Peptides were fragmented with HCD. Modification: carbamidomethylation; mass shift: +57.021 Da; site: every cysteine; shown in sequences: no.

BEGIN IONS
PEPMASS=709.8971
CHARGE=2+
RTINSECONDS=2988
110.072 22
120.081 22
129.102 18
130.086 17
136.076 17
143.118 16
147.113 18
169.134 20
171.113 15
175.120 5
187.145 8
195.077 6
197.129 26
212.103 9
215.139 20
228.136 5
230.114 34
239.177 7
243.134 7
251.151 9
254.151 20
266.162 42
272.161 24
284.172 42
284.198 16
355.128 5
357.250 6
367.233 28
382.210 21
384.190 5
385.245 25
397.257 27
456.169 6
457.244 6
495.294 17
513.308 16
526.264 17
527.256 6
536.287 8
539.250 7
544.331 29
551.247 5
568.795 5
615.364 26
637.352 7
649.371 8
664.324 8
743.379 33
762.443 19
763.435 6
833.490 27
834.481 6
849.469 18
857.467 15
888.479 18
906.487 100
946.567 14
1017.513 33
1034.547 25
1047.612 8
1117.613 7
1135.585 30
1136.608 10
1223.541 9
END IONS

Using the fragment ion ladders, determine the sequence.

Precursor m/z 709.8971, charge 2+, neutral mass 1417.780 Da.

y-ion ladder, read starting at the C-terminus, from H2O plus a proton (19.018):
y1 147.113: +128.095 = K
y2 284.172: +137.059 = H
y3 397.257: +113.085 = L/I
y4 544.331: +147.074 = F
y5 615.364: +71.033 = A
y6 762.443: +147.079 = F
y7 849.469: +87.026 = S
y8 906.487: +57.018 = G
y9 1034.547: +128.060 = Q
y10 1135.585: +101.038 = T
Gap from the last y ion to MH+: 283.20 = a gap, not read here

From a start of one proton (1.007), the b ions read from the N-terminal end:
b2 171.113: +170.106 = perhaps A + V, or G + L/I (order unknown)
b3 284.198: +113.085 = L/I
b4 385.245: +101.047 = T
b5 513.308: +128.063 = Q

Putting the steps together: [gap 170.106]LTQGSFAFLHK. This is not a full sequence. L stands for leucine or isoleucine, which have the same mass.

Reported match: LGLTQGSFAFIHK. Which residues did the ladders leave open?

The gap of 170.106 is LG, calculated 170.106.
Peptide mass: 1417.772 Da (calculated).

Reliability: very high
Annotated peaks:
- immonium H, 110.072
- immonium F, 120.081
- y1-H2O, 129.102
- y1-NH3, 130.086
- a2, 143.118
- y1, 147.113
- b2, 171.113
- LT-CO internal, 187.145
- LT-H2O internal, 197.129
- TQ-H2O internal, 212.103
- LT internal, 215.139
- TQ internal, 230.114
- IH internal, 251.151
- GLT-H2O internal, 254.151
- y2-H2O, 266.162
- GLT internal, 272.161
- y2, 284.172
- b3, 284.198
- a4, 357.250
- b4-H2O, 367.233
- b4, 385.245
- y3, 397.257
- b5-H2O, 495.294
- b5, 513.308
- y4, 544.331
- y5, 615.364
- y6, 762.443
- y7, 849.469
- y8-H2O, 888.479
- y8, 906.487
- y9-NH3, 1017.513
- y9, 1034.547
- b11-H2O, 1117.613
- y10, 1135.585